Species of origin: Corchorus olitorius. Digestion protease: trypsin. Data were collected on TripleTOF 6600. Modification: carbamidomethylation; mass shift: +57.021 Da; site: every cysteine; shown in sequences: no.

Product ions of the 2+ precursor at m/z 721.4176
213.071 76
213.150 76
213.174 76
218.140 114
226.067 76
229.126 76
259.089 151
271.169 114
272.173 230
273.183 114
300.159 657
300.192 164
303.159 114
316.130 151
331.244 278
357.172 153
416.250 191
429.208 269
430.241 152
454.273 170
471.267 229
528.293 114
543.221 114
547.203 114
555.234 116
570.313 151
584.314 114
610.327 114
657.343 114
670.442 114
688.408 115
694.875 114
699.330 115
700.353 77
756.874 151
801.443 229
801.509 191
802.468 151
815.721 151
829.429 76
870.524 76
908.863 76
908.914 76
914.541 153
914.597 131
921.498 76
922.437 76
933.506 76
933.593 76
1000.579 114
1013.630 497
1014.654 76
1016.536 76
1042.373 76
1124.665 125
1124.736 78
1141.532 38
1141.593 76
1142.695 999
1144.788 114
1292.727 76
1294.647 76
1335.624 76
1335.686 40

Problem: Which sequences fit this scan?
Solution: IWEVIIEDLLAK
How sure: almost certain

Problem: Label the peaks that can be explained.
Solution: 272.173 a2; 300.159 b2; 331.244 y3; 429.208 b3; 528.293 b4; 688.408 y6; 801.443 y7; 914.541 y8; 1013.630 y9; 1124.665 y10-H2O; 1142.695 y10

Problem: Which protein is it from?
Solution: Pectin acetylesterase (COLO4_16728, A0A1R3JFX7), residues 149 to 160.

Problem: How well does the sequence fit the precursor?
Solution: m/z (calc) = 721.4187; error = -1.5 ppm.

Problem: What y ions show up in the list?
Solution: y3, y6, y7, y8, y9 and y10.